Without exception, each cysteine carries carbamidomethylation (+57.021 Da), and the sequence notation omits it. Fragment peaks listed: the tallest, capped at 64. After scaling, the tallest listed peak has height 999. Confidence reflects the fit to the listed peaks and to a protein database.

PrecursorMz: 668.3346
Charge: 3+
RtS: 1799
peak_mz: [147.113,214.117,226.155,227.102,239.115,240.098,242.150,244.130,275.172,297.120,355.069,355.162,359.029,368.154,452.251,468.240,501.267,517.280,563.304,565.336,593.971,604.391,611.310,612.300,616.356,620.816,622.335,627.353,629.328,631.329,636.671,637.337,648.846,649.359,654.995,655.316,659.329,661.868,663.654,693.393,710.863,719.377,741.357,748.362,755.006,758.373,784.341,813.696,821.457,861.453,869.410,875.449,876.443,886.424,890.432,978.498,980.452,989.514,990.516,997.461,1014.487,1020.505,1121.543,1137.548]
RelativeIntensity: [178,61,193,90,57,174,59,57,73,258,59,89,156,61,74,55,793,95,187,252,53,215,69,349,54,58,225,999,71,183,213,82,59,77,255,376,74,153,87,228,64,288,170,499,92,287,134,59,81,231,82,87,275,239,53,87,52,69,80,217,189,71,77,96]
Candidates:
- [Gln->pyro-Glu]-QGQPKPELQQQEQPEQK [0.99]
Modified residues: cyclisation to pyroglutamate on the N-terminus
Elemental formula: C85H135N25O31
Theoretical neutral mass: 2001.9756 Da
Mass error: +3.2 ppm
Bond coverage: 11 of 16
Organism: Homo sapiens
Observed mass: 2001.982 Da
Residues the ladder does not order: Q1-Q3, P4-K5, P6-E7, P14-E15
Fragment matches: 147.113 -> y1, 275.172 -> y2, 297.120 -> b3, 355.162 -> int EQP, 452.251 -> int PKPE, 501.267 -> y4, 565.336 -> int PKPEL, 611.310 -> y5-H2O, 612.300 -> y5-NH3, 629.328 -> y5, 693.393 -> int PKPELQ, 741.357 -> y12(2+), 748.362 -> b7, 758.373 -> y6, 861.453 -> b8, 869.410 -> y7-NH3, 886.424 -> y7, 989.514 -> b9, 990.516 -> b9+i, 997.461 -> y8-NH3, 1014.487 -> y8

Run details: The specimen is from Homo sapiens. Sample conditions: strain: U2OS; treatment: untreated; time: 0 h; extract: His10-SUMO-2 conjugate purification (denaturing). Protease used: trypsin. MS2 fragmentation method: HCD.